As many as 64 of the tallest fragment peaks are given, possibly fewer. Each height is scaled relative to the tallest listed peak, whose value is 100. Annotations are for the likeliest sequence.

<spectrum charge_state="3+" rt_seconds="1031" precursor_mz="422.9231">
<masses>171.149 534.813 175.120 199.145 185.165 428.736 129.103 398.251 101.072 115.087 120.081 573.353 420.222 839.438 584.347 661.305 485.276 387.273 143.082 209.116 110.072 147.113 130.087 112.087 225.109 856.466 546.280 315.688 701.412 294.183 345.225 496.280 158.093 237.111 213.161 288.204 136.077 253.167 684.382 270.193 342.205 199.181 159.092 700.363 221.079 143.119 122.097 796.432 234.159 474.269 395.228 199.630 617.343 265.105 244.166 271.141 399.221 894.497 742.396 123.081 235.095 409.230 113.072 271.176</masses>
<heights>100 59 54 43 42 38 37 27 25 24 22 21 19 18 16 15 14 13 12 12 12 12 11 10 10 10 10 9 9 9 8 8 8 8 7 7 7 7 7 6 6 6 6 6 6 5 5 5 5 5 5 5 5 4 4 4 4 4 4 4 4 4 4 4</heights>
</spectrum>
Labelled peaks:
y1 +R	175.120
y3 +LG	345.225
y4 +E	474.269
y5 2+ +R	315.688
y7 +PE	856.466
y7 2+	428.736
y8 2+ +I	485.276
y9 2+ +V	534.813
y10 2+ +V	584.347
b2 +VV	199.145
y1-NH3	158.093
y7-NH3	839.438
y7-NH3 2+	420.222
a2	171.149
int VI-CO	185.165
int VI	213.161
imm R-NH3	112.087
Putative peptide: VVVIPERELGR (good, 95%) / VVVIPEREGLR (speculative, 5%)
Modified residues: none; Error: +1.5 ppm; Matched intensity: 51%; Backbone bonds with an ion: 8 of 10; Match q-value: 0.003; Measured neutral mass: 1265.747 Da; Order not shown by the fragments: P5-E6, L9-G10

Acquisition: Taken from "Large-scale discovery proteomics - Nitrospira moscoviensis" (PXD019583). The material is from Nitrospira moscoviensis. The sample: strain: M-1; genome: NZ_CP011801.1; material: cells; medium: NOB mineral salts medium with nitrite; setting: membrane bioreactor, steady state; extract: membrane protein fraction (DDM solubilised). Digested with trypsin. Instrument = Q Exactive.